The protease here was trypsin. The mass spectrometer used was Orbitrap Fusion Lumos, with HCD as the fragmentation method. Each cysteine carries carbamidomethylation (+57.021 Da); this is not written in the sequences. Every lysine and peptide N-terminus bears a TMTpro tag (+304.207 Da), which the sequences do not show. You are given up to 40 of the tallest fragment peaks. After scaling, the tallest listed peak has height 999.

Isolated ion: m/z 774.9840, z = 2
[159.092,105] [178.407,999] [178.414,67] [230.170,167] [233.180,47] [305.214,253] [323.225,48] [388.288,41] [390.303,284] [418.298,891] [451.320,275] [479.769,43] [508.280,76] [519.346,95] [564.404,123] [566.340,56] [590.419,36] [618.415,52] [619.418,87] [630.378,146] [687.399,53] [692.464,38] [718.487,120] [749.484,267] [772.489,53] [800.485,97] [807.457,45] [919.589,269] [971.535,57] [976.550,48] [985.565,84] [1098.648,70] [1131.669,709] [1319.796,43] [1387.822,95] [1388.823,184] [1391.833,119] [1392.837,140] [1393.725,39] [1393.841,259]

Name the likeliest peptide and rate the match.
LPDGIGQLK (prob. 99%)

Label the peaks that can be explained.
305.214 [intact tag], 390.303 [a1], 418.298 [b1], 451.320 [y1], 564.404 [y2], 566.340 [y8²⁺], 630.378 [b3], 687.399 [b4], 692.464 [y3], 749.484 [y4], 772.489 [a5], 800.485 [b5], 919.589 [y6], 985.565 [b7], 1098.648 [b8], 1131.669 [y8]

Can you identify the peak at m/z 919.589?
The identity of the m/z 919.589 peak is y6: the last 6 residues (GIGQLK), charge 1+.